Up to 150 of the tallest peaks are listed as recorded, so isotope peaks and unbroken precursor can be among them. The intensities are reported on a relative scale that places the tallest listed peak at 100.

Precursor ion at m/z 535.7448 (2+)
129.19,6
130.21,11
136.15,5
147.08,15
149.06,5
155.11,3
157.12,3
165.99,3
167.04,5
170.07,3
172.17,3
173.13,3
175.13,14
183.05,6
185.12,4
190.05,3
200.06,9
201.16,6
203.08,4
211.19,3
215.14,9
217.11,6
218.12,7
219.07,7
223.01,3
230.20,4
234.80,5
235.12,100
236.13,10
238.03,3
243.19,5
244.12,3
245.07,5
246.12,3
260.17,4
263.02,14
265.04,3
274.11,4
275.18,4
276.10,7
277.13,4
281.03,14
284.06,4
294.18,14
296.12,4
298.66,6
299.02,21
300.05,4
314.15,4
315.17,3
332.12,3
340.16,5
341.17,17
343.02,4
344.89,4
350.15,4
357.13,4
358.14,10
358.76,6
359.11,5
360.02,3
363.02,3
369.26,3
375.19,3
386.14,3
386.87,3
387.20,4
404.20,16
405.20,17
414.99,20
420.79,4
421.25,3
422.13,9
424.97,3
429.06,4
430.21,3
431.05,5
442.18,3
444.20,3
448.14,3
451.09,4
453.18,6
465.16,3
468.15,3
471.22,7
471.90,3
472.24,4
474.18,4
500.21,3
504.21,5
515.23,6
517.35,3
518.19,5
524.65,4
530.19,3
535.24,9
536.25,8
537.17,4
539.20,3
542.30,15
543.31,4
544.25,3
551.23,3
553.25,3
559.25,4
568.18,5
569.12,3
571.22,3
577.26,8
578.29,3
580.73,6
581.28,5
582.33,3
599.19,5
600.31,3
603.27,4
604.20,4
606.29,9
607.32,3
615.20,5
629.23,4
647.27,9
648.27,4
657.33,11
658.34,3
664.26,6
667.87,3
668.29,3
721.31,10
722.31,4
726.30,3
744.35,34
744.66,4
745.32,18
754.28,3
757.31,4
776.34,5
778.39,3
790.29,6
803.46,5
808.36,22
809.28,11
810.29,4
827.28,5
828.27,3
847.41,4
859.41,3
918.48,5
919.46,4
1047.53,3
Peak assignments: 147.08 y1 +K; 294.18 y2 +M[+15.9949]; 422.13 y3 +Q; 606.29 y5 +AI; 721.31 y6 +D; 808.36 y7 +S; 263.02 b2 +DF; 350.15 b3 +S; 465.16 b4 +D; 404.20 y3-18; 790.29 y7-18; 245.07 b2-18; 332.12 b3-18; 235.12 a2; 607.32 y5 13C; 722.31 y6 13C; 809.28 y7 13C
Top hit: DFSDAIQM[+15.9949]K
Match confidence: almost certain, 99%
Calculated mass: 1069.4750 Da
Precursor mass error: +0.0 ppm
Intensity explained: 26%
From protein: Ferrochelatase (hemH, Q10WR6)
Protein positions: 328-336
Species: Trichodesmium erythraeum
Precursor neutral mass: 1069.475 Da
Order not shown by the fragments: D1-F2, A5-I6

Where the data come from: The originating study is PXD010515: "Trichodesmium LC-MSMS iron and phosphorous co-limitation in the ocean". Sample: Trichodesmium erythraeum IMS101. Recorded for this sample: strain: IMS101. Digestion was done with trypsin. The data come from Orbitrap Fusion. Fragments were measured at unit resolution, so match them within 0.5 m/z.